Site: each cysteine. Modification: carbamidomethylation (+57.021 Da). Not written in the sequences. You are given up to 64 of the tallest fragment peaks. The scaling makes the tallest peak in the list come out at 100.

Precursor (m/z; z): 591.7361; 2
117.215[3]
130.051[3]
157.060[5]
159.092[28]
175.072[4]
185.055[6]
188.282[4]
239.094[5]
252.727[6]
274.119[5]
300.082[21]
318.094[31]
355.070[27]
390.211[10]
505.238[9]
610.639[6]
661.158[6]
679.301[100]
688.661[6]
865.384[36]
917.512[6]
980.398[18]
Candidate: N(deam)SDWSSDTNR
Certainty: almost certain
Molecular formula: C46H67N15O22
Theoretical neutral mass: 1181.4585 Da
Mass error: -0.7 ppm
Intensity explained: 72%
Backbone bonds with an ion: 4 of 9
Organism: Homo sapiens
Measured neutral mass: 1181.458 Da
Fragment matches: 159.092 -> immonium W, 175.072 -> a2, 185.055 -> b2-H2O, 274.119 -> internal WS, 300.082 -> b3-H2O, 318.094 -> b3, 390.211 -> y3, 505.238 -> y4, 679.301 -> y6, 865.384 -> y7

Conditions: The analysed material came from Homo sapiens. The sample was digested using trypsin. Peptide fragmentation: HCD.